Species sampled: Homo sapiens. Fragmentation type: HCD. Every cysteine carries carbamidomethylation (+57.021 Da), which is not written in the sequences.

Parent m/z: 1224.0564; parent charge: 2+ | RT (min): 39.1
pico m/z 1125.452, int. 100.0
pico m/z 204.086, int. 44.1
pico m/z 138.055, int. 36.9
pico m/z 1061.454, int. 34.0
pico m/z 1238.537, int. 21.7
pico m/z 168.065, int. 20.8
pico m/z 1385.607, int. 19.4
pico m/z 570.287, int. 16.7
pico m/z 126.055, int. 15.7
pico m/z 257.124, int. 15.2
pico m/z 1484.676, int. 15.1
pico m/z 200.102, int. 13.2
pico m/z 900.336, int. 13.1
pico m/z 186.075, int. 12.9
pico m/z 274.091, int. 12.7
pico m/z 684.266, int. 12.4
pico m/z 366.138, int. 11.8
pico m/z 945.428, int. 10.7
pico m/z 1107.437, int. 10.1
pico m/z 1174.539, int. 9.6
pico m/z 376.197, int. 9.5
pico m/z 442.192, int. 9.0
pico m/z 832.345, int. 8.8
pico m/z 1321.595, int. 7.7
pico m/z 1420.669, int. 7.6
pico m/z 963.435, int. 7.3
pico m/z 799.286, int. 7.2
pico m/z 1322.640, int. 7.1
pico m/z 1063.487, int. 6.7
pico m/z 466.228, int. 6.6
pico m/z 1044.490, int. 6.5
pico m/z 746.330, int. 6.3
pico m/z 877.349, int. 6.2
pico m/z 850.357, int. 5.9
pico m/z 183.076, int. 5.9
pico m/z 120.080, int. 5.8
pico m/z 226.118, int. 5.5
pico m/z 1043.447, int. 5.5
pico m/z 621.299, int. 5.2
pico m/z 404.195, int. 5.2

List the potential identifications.
AQGFTEDTIVFLPQTDKCM(ox)TE
ID confidence: 99%

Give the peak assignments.
120.080 is immonium F, 183.076 is b2-NH3+, 200.102 is b2+, 226.118 is int. PQ, 257.124 is b3+, 376.197 is a4+, 404.195 is b4+, 442.192 is int. PQTD, 570.287 is int. PQTDK, 684.266 is y5+, 799.286 is y6+, 832.345 is b8-H2O+, 850.357 is b8+, 900.336 is y7+, 945.428 is b9-H2O+, 963.435 is b9+, 1044.490 is b10-H2O+, 1061.454 is y9-CH4SO+, 1107.437 is y9-H2O+, 1125.452 is y9+, 1174.539 is y10-CH4SO+, 1238.537 is y10+, 1322.640 is b12+, 1385.607 is y11+, 1420.669 is y12-CH4SO+, 1484.676 is y12+

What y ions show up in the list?
y5, y6, y7, y9, y10, y11 and y12.

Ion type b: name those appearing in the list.
b2, b3, b4, b8, b9 and b12.

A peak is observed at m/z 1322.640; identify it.
That peak, m/z 1322.640, is b12+: the first 12 residues (AQGFTEDTIVFL), charge 1+.

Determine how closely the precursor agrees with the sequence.
Error -2.0 ppm vs. calculated m/z 1224.0589.